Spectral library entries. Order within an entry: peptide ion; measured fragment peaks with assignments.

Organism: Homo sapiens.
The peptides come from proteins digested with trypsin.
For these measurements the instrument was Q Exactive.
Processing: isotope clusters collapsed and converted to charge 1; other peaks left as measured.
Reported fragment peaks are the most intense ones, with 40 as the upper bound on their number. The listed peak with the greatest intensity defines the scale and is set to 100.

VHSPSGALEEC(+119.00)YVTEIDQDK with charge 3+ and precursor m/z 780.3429
166.059	4
169.096	7
220.107	4
231.096	4 = int TE
237.134	16 = b2
240.133	6
262.137	6 = y2
324.165	10 = b3
334.050	4
371.176	8
373.170	4 = y3-17
388.199	4
390.196	4 = y3
428.192	4
499.231	11
505.223	12 = y4
618.303	17 = y5
636.306	13 = b7
747.352	9 = y6
748.342	4
749.392	18 = b8
760.412	6
762.412	4
848.394	57 = y7
878.430	17 = b9
947.462	28 = y8
1007.476	7 = b10
1008.458	5
1059.553	69
1076.498	6
1110.521	17 = y9
1187.617	9
1332.526	9 = y10
1389.665	6
1392.547	4 = b12
1461.571	9 = y11
1541.714	4
1557.773	19
1559.701	100
2102.865	5 = y18
Reliability: good

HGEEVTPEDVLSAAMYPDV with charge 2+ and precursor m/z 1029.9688
141.677	3
185.091	5 = int PD-28
213.086	21 = int PD
261.121	4 = int YP
312.152	4 = y3-18
330.164	100 = y3
331.345	3
376.150	4 = int YPD
401.182	4
493.226	26 = y4
547.238	5 = b10^2+
647.292	5 = b12^2+
653.289	22 = b6
811.352	5
840.807	5
917.940	5
931.729	4
994.410	12 = b9
1069.878	5
1093.481	16 = b10
1094.471	8
1206.555	8
1206.568	29 = b11
1275.585	33 = b12-18
1346.616	63 = b13-18
1364.626	8 = b13
1435.668	32 = b14
1435.680	14
1566.693	25 = b15
1702.788	7
1729.766	63 = b16
1730.748	30
1802.784	5
1981.805	5
Reliability: firm

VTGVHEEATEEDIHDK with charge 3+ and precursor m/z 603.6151
173.128	34 = a2
175.118	18
201.122	19 = b2
253.092	8 = int HD
262.138	14 = y2
267.108	8 = int HE
357.068	21
369.671	6 = y6-18^2+
375.079	14
391.191	6
399.195	35 = y3
420.099	6
477.119	26
512.282	23 = y4
524.245	8
601.328	100
627.311	16 = y5
653.289	6
724.326	23
726.812	27 = y12^2+
730.379	6
752.361	6 = b7
756.351	36 = y6
787.389	63
796.353	6 = y14-17^2+
818.419	7
823.392	14 = b8
855.381	52 = y15^2+
855.872	29
867.380	7 = y7-18
885.387	27 = y7
986.443	14 = y8
1057.477	18 = y9
1186.525	13 = y10
1198.475	7
1206.494	22
1315.547	17 = y11
1453.632	31
1608.708	67 = y14
1691.757	32 = y15-18
Reliability: firm